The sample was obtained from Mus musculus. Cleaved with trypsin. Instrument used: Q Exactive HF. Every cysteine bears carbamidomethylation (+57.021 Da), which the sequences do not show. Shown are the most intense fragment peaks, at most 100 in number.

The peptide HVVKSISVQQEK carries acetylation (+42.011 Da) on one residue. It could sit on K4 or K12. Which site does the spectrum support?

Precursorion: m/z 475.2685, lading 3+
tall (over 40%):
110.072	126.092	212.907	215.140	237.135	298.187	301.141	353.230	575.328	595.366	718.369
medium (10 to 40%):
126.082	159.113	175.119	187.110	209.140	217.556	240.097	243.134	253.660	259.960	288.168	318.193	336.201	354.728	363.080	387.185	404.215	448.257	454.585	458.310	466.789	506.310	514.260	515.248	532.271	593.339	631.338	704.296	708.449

With the modification at K4, the peptide reads HVVK(ac)SISVQQEK. Placement on K4 fits b5 at 593.339, y5 at 631.338 and y6 at 718.369; placement on K12 does not.

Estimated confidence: 99%
Annotated peaks: 110.072 imm(H), 126.092 imm(K(ac)-NH3), 209.140 a2, 237.135 b2, 253.660 b4++, 288.168 b5-H2O++, 318.193 b3-H2O, 336.201 b3, 387.185 y3-NH3, 404.215 y3, 506.310 b4, 514.260 y4-H2O, 515.248 y4-NH3, 532.271 y4, 575.328 b5-H2O, 593.339 b5, 631.338 y5, 718.369 y6